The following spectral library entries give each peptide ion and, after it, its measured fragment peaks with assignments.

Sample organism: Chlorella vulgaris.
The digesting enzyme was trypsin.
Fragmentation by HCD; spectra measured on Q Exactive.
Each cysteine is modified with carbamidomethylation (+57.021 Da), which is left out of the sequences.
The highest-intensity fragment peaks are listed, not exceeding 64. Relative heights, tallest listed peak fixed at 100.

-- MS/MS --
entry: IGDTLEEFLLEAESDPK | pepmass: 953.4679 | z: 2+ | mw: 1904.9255
120.081  37 (imm. F)
129.102  30 (y1-H2O)
131.081  20
136.075  19
147.112  14 (y1)
159.076  21
169.096  11
169.133  6
171.112  19 (b2)
175.118  12
183.112  6
184.073  20
187.144  15 (internal TL-CO)
197.127  11 (internal TL-H2O)
199.180  16 (internal LL-CO)
201.086  6 (internal EA)
201.123  6
215.138  21 (internal TL)
217.081  11 (internal DT)
226.155  15 (y2-H2O)
227.174  13 (internal LL)
243.134  13 (internal LE)
244.165  100 (y2)
251.067  11
256.092  12 (internal GDT-H2O)
259.092  6 (internal EE)
274.102  23 (internal GDT)
286.140  26 (b3)
296.195  19
314.206  12
341.181  11 (y3-H2O)
359.192  10 (y3)
369.175  25 (b4-H2O)
385.135  17
387.187  31 (b4)
446.220  13 (y4)
472.276  12
482.258  6 (b5-H2O)
490.275  11
498.219  13
516.232  6
555.346  6
627.262  12
628.259  12
629.313  6 (b6)
632.328  10
645.266  15
646.302  27 (y6)
719.373  16
758.348  11 (b7)
775.340  22 (y7)
791.363  6
792.324  6
832.399  6
864.459  13
888.426  31 (y8)
905.424  12 (b8)
906.416  10
1001.510  20 (y9)
1106.591  12
1148.586  24 (y10)
1277.630  22 (y11)
1406.665  26 (y12)
1519.718  12
Confidence in the match: very strong, 99%

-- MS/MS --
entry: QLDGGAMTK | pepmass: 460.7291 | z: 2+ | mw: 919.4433
101.071  43 (a1)
102.055  33
110.071  25
112.087  11
115.087  27
120.081  23
129.066  23
129.102  100 (y1-H2O)
130.086  44 (y1-NH3)
136.075  18
141.066  24
141.102  21
143.082  20
147.113  58 (y1)
155.081  12
157.097  16
157.133  12
158.092  21
159.076  12
167.081  16
169.097  13
173.092  13
175.119  60
183.112  44
185.091  25
196.145  27
197.128  64
200.139  13
201.123  19
211.106  24
214.155  19 (a2)
218.150  20
224.138  10 (b2-H2O)
225.123  16 (b2-NH3)
226.120  10
228.134  22
230.077  10 (internal DGG)
230.150  13 (y2-H2O)
238.118  15
248.161  41 (y2)
256.128  11
276.166  16
301.114  11 (internal DGGA)
348.195  53
359.027  14
379.199  16 (y3)
422.184  16
423.233  12
440.261  63
451.723  21 (precursor-H2O²⁺)
453.212  11 (b5-H2O)
466.278  14
468.255  47
507.256  10 (y5)
511.297  33
524.244  27 (b6-H2O)
564.281  24 (y6)
577.255  10
598.332  57
646.373  11
655.291  10 (b7-H2O)
679.305  32 (y7)
695.383  96
794.364  13
Confidence in the match: very strong, 99%

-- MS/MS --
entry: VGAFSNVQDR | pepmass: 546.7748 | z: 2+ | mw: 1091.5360
101.071  24 (imm. Q)
102.055  19
110.072  16
112.087  4 (imm. R-NH3)
115.087  4
120.081  80 (imm. F)
122.081  4
129.066  8 (internal GA)
129.102  100 (a2)
130.087  33
131.081  8
136.075  12
141.066  7
141.102  12
143.118  19
147.113  47
157.097  62 (b2)
158.092  11 (y1-NH3)
159.076  11
169.097  10
169.133  10
173.092  4
173.128  12
175.119  47 (y1)
183.113  18
185.092  6
186.124  8
187.071  9
187.108  7
191.118  18 (internal AF-CO)
201.123  8
204.134  9
207.112  4
212.103  7
219.112  7 (internal AF)
221.058  7
226.119  11
228.134  38 (b3)
246.181  9
248.161  8
254.150  15
258.145  4
290.145  7 (y2)
322.161  4
347.207  7
370.687  7
401.173  7 (y3-NH3)
418.204  20 (y3)
431.239  4
457.253  39
517.273  16 (y4)
576.270  15
631.311  23 (y5)
637.316  4
643.317  19
701.309  7
705.316  19
718.348  68 (y6)
740.363  12
762.395  8
818.401  15
865.416  31 (y7)
936.449  13 (y8)
993.471  40 (y9)
Confidence in the match: very strong, 99%

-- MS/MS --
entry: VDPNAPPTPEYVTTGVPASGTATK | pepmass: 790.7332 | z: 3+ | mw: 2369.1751
129.102  6 (y1-H2O)
130.086  3 (y1-NH3)
136.076  33 (imm. Y)
141.102  5 (internal AP-CO)
147.113  5 (y1)
169.097  7 (internal AP)
185.092  5
199.107  4 (internal PT)
212.103  31 (internal PN)
227.102  10 (internal PE)
229.129  4
242.113  5
248.160  5 (y2)
249.159  6
256.127  3 (internal PAS)
278.149  3 (internal PPT-H2O)
283.140  35 (internal PNA)
296.160  11 (internal PPT)
319.197  5 (y3)
327.129  6 (internal DPN)
366.697  17 (y8²⁺)
390.165  10 (internal PEY)
396.189  4
398.165  14 (internal DPNA)
426.199  4 (b4)
467.224  4
477.267  6 (y5)
484.230  4
485.234  6 (internal PASGTA)
489.233  4 (internal PEYV)
497.234  41 (b5)
522.255  12 (internal PPTPE)
564.298  14 (y6)
568.272  4
572.270  4
578.293  7 (internal PNAPPT)
586.283  4
635.334  6 (y7)
657.324  5
685.319  10 (internal PPTPEY)
699.377  8
714.376  7 (y8-H2O)
732.387  100 (y8)
756.386  4
784.385  12
792.388  6 (b8)
804.389  7
831.457  7 (y9)
867.424  5
885.432  5
888.478  22 (y10)
919.463  4
928.467  4 (y19-H2O²⁺)
928.972  5 (y19-NH3²⁺)
937.479  19 (y19²⁺)
967.454  5
968.459  6
989.525  12 (y11)
1018.484  4 (b10)
1025.492  5
1043.496  3
1090.573  16 (y12)
1114.582  4
1142.573  8
Confidence in the match: very strong, 99%

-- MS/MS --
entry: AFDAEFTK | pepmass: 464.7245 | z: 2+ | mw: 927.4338
101.071  3
102.055  5 (imm. E)
103.054  3
110.072  4
115.087  2
120.081  100 (imm. F)
129.066  2
129.102  15 (y1-H2O)
130.086  7 (y1-NH3)
136.076  7
143.081  2
143.118  17
147.113  12 (y1)
157.133  6
159.076  5 (internal DA-CO)
169.133  2
171.113  19
171.149  2
173.128  3
175.119  4
183.150  3
185.129  3
185.165  3
186.087  3
187.071  10 (internal DA)
191.118  53 (a2)
197.128  5
201.086  3 (internal AE)
201.124  3
211.144  2
215.139  2
219.113  8 (b2)
230.149  4 (y2-H2O)
235.108  3 (internal FD-CO)
242.150  7
246.180  3
248.160  15 (y2)
249.123  4 (internal FT)
251.067  5
258.146  2
263.102  6 (internal FD)
271.177  4
277.118  2 (internal EF)
315.202  2
316.114  14 (internal DAE)
329.181  3
334.140  3 (b3)
393.166  2
395.229  10 (y3)
414.762  2
428.250  2
447.177  6
524.270  4 (y4)
560.301  2
564.228  2
574.355  10
595.308  11 (y5)
618.379  2
687.447  4
692.323  3 (y6-H2O)
710.335  28 (y6)
758.477  11
829.505  4
857.407  4 (y7)
Confidence in the match: very strong, 99%

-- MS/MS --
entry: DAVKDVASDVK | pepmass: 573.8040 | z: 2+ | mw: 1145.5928
101.071  6
102.055  4
120.081  5
129.102  100 (y1-H2O)
130.086  26 (y1-NH3)
136.076  17
141.066  5
141.102  3
143.118  10 (internal AV-CO)
147.113  49 (y1)
157.133  5
159.076  21 (a2)
169.097  3
171.112  6 (internal AV)
175.119  7
181.096  3
185.128  4
187.071  31 (b2)
187.107  4 (internal DV-CO)
197.129  3
199.107  4
201.122  3
215.102  4 (internal DV)
226.119  3
228.171  11 (y2-H2O)
233.128  3
241.118  3
244.128  5 (internal KD)
246.181  51 (y2)
258.144  3 (a3)
260.196  2
274.103  3 (internal ASD)
286.139  13 (b3)
343.197  7 (y3-H2O)
357.177  3
361.209  5 (y3)
369.214  8
373.170  4 (internal DVAS)
414.233  5 (b4)
431.237  11 (y8²⁺)
448.239  5 (y4)
480.771  4 (y9²⁺)
488.198  3
492.754  4
516.789  4
519.279  11 (y5)
529.252  10 (b5)
564.772  2
565.282  5 (precursor-NH3²⁺)
598.282  3
616.293  14
618.349  10 (y6)
628.331  9 (b6)
697.349  3
699.363  4 (b7)
715.361  8 (y7-H2O)
733.373  32 (y7)
786.402  3 (b8)
830.439  4
861.466  27 (y8)
863.462  4
883.409  4 (b9-H2O)
901.428  16 (b9)
960.518  4
Confidence in the match: very strong, 99%